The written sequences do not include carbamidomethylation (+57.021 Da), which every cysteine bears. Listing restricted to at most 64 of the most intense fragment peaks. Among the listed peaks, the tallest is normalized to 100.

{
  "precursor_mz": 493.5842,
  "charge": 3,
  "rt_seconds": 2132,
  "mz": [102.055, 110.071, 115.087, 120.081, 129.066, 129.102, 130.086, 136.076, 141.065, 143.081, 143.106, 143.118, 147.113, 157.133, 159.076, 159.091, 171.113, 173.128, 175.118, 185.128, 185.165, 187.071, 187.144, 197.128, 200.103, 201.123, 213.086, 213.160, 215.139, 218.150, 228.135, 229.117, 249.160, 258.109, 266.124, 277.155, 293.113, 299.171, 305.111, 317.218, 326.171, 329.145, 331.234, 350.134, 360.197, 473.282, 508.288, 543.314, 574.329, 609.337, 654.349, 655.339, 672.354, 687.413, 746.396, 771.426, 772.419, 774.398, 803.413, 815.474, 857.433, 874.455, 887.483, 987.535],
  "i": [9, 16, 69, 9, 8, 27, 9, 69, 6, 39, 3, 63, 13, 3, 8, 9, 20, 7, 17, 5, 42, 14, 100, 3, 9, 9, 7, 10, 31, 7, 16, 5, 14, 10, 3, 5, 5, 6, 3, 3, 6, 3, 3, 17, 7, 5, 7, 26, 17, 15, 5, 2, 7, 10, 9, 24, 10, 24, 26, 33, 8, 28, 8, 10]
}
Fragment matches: 175.118 y1 +R, 508.288 y4 +SFV, 609.337 y5 +T, 746.396 y6 +H, 803.413 y7 +G, 874.455 y8 +A, 987.535 y9 +L, 143.081 b2 +AA, 200.103 b3 +G, 329.145 b4 +E, 857.433 y8-NH3, 115.087 a2, 258.109 int. AGE, 266.124 int. AGH, 350.134 int. GEY, 102.055 imm E, 110.071 imm H, 120.081 imm F, 136.076 imm Y
Interpretation: AAGEYLAGHTSFVR (near certain)
Calculated mass: 1477.7314 Da
Precursor mass error: -0.4 ppm
Share of listed intensity explained: 37%
Cleavages seen: 10 of 13
Neutral mass: 1477.731 Da
Residues the ladder does not order: S11-V13
Likely interfering peptide: TLVEPDIAK [z=2] - 147.113 y1, 215.139 b2, 218.150 y2, 331.234 y3, 543.314 y5, 672.354 y6, 771.426 y7

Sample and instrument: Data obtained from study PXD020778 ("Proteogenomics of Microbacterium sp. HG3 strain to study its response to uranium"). Species of origin: Microbacterium sp. The sample: strain: HG3. The protein sample was treated with trypsin for digestion. For these measurements the instrument was Q Exactive HF.